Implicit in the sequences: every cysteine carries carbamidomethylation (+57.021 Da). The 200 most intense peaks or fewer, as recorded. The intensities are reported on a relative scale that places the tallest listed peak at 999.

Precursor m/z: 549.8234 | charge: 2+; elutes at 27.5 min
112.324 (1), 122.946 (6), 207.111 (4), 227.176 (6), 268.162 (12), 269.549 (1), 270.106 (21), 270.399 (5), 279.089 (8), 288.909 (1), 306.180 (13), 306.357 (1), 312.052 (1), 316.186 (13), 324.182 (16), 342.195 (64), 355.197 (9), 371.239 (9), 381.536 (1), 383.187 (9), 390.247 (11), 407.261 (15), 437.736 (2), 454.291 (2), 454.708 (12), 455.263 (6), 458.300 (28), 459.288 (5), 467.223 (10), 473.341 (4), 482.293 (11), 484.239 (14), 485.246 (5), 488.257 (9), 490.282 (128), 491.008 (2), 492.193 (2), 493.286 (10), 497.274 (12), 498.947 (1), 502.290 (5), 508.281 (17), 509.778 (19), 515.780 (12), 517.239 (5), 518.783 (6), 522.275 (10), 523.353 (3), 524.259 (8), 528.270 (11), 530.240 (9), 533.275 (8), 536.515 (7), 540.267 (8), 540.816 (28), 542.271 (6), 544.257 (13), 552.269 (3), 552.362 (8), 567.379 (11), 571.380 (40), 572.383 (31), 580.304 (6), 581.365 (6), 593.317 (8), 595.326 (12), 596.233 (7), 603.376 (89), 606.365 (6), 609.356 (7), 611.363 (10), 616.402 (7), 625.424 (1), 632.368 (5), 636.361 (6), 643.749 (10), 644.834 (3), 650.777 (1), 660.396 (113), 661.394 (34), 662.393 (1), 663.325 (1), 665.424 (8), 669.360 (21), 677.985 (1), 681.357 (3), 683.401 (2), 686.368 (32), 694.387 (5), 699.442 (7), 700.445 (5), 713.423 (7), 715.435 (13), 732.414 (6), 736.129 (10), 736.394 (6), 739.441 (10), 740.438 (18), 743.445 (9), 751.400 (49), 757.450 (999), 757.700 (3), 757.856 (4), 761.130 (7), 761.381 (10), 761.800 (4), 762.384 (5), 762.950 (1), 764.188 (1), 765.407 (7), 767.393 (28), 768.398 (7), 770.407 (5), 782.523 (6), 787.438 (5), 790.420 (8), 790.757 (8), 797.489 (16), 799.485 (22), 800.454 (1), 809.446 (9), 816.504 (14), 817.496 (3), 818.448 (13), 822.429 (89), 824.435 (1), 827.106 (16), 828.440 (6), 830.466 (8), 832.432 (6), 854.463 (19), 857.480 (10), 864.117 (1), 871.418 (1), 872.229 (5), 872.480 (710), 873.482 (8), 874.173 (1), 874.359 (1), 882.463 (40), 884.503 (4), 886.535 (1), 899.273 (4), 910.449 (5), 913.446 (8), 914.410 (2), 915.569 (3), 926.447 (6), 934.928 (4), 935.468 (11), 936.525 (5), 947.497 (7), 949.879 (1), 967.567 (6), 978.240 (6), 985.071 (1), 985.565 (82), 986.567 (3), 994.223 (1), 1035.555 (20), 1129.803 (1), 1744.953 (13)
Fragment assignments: b2 227.176; internal PGI 268.162; internal DPG 270.106; internal TIT 316.186; b3 342.195; y3-H2O 371.239; internal IDPG 383.187; internal PGITI 482.293; y9++ 493.286; p-H2O++ 540.816; a6 581.365; y5 603.376; b6 609.356; y6 660.396; y6 iso1 661.394; y6 iso2 662.393; y7-H2O 739.441; y7-NH3 740.438; y7 757.450; y8-H2O 854.463; y8 872.480; y8 iso1 873.482; y9-H2O 967.567; y9 985.565; y9 iso1 986.567
Sequence: IIDPGITITR
P(correct): 99%
Chemical formula: C49H87N13O15
Calculated monoisotopic mass: 1097.6445 Da
Mass error: -11.1 ppm
Intensity explained: 64%
Bond coverage: 6 of 9
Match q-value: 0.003
Organism: Periconia digitata
Residues the ladder does not order: T7-R10

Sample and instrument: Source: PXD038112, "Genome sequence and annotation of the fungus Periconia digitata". Organism of origin: Periconia digitata. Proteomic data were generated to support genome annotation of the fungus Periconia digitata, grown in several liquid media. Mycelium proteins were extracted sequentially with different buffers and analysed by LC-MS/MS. Conditions of this sample: strain: Y3 (CNCM I-4278); material: mycelium. Proteolysis: trypsin. Instrument for these spectra: timsTOF Pro.